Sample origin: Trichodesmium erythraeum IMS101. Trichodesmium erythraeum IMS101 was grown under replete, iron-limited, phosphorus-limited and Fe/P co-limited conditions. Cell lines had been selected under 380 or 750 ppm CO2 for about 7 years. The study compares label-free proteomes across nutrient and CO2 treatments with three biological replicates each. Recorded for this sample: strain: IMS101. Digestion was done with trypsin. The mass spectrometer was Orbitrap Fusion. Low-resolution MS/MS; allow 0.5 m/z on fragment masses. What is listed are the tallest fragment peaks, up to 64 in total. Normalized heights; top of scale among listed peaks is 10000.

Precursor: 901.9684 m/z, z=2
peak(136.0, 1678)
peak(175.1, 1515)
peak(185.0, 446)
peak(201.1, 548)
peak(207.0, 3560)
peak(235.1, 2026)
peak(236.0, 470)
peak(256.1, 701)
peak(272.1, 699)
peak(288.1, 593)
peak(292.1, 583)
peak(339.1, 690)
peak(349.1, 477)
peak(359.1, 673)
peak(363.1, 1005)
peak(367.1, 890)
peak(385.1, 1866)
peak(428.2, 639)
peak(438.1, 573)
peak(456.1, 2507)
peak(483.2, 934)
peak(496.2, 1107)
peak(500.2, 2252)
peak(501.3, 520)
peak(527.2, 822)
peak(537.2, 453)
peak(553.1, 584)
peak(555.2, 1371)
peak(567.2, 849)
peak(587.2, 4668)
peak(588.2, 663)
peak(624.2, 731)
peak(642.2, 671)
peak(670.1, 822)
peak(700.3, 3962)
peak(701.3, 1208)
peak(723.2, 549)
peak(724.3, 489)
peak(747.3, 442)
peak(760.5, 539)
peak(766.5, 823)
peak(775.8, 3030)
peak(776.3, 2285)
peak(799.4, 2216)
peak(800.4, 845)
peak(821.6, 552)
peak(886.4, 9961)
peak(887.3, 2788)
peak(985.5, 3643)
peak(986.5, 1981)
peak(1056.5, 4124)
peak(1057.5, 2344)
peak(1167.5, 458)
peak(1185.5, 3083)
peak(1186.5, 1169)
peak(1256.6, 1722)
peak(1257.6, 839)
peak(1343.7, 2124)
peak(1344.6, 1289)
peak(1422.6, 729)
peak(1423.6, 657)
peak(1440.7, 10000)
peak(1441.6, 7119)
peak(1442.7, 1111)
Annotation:
| m/z | ion |
|---|---|
| 175.1 | y1 |
| 500.2 | y4 |
| 587.2 | y5 |
| 700.3 | y6 |
| 799.4 | y7 |
| 886.4 | y8 |
| 985.5 | y9 |
| 1056.5 | y10 |
| 1185.5 | y11 |
| 1256.6 | y12 |
| 1343.7 | y13 |
| 1440.7 | y14 |
| 235.1 | b2 |
| 363.1 | b3 |
| 747.3 | b7 |
| 272.1 | y2-H2O |
| 385.1 | y3-H2O |
| 483.2 | y4-NH3 |
| 1167.5 | y11-H2O |
| 1422.6 | y14-H2O |
| 775.8 | y15-H2O++ |
| 207.0 | a2 |
| 136.0 | imm Y |
| 501.3 | y4 isotope |
| 588.2 | y5 isotope |
| 701.3 | y6 isotope |
| 800.4 | y7 isotope |
| 887.3 | y8 isotope |
| 986.5 | y9 isotope |
| 1057.5 | y10 isotope |
| 1186.5 | y11 isotope |
| 1257.6 | y12 isotope |
| 1344.6 | y13 isotope |
| 1441.6 | y14 isotope |
Top hit: AYQPSAEAVSVISPIDR (prob. 99%)
Mods: none
Formula: C79H127N21O27
Error: +0.7 ppm
Order not shown by the fragments: A1-Y2, P14-D16